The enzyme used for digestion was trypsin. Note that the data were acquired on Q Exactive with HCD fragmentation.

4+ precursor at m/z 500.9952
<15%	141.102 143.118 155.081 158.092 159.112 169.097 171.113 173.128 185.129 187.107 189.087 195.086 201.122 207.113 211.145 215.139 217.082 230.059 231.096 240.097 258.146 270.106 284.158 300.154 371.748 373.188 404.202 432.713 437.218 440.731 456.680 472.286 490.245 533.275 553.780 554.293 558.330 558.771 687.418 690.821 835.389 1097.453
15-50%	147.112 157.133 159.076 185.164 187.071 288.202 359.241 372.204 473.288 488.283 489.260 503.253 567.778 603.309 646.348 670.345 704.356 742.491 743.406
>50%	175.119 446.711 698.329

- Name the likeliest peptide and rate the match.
  #1 GRFEAHHGIEYTDEALR [99%]

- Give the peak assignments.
  175.12	y1
288.20	y2
359.24	y3
488.28	y4
603.31	y5
704.36	y6
490.25	b4
698.33	b6
835.39	b7
446.71	b8 2+
503.25	b9 2+
567.78	b10 2+
158.09	y1-NH3
558.77	b10-H2O 2+
690.82	b12-H2O 2+
670.35	a6
143.12	GI-CO internal
157.13	AL-CO internal
171.11	GI internal
185.13	AL internal
189.09	TD-CO internal
195.09	HG internal
217.08	TD internal
300.15	GIE internal

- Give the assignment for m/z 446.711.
  The signal at m/z 446.711 is annotated b8 2+: the first 8 residues (GRFEAHHG), charge 2+.